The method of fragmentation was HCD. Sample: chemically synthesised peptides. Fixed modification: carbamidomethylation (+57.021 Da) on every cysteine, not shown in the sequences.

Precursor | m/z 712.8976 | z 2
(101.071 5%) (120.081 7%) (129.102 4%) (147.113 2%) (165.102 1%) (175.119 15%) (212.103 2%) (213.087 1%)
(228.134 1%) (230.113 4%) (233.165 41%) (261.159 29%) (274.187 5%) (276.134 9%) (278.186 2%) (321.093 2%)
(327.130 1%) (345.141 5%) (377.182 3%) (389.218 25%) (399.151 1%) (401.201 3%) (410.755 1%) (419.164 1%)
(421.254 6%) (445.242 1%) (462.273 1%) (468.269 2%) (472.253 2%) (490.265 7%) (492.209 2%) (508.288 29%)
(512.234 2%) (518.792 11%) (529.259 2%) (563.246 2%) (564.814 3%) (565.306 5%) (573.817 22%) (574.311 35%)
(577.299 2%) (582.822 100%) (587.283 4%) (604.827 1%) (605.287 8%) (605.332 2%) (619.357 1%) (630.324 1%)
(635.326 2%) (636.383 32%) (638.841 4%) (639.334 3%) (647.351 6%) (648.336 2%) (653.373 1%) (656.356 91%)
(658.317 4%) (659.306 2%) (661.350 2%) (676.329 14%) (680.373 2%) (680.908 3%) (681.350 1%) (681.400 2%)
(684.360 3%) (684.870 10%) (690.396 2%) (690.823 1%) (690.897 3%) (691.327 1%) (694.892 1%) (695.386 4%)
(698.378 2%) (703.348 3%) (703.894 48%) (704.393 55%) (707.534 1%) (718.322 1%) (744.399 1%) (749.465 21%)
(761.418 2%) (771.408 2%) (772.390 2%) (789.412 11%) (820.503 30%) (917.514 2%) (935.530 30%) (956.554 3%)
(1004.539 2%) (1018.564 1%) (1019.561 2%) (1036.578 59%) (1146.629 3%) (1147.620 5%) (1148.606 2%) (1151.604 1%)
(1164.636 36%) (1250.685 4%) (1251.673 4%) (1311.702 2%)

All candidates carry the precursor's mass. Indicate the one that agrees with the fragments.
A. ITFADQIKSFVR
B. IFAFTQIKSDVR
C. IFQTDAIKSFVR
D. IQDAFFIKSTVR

C
Matched ions (b and y): 14 for A, 12 for B, 26 for C and 7 for D.

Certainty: confident
Identified fragments: 175.119 (y1+), 274.187 (y2+), 421.254 (y3+), 508.288 (y4+), 636.383 (y5+), 749.465 (y6+), 820.503 (y7+), 410.755 (y7++), 935.530 (y8+), 468.269 (y8++), 1036.578 (y9+), 518.792 (y9++), 1164.636 (y10+), 582.822 (y10++), 1311.702 (y11+), 656.356 (y11++), 261.159 (b2+), 389.218 (b3+), 490.265 (b4+), 605.287 (b5+), 676.329 (b6+), 789.412 (b7+), 917.514 (b8+), 1004.539 (b9+), 1151.604 (b10+), 1250.685 (b11+), 619.357 (y5-NH3+), 1018.564 (y9-H2O+), 1146.629 (y10-H2O+), 1147.620 (y10-NH3+), 573.817 (y10-H2O++), 574.311 (y10-NH3++), 647.351 (y11-H2O++), 472.253 (b4-H2O+), 587.283 (b5-H2O+), 658.317 (b6-H2O+), 659.306 (b6-NH3+), 771.408 (b7-H2O+), 772.390 (b7-NH3+), 233.165 (a2+), 462.273 (a4+), 577.299 (a5+), 648.336 (a6+), 761.418 (a7+), 703.894 (parent-H2O++), 212.103 (int(QT-H2O)), 230.113 (int(QT)), 276.134 (int(FQ)), 327.130 (int(QTD-H2O)), 345.141 (int(QTD)), 377.182 (int(FQT)), 401.201 (int(TDAI)), 492.209 (int(FQTD)), 101.071 (imm(Q)), 120.081 (imm(F)), 704.393 (parent-H2O++ M+1), 1019.561 (y9-H2O+ M+1)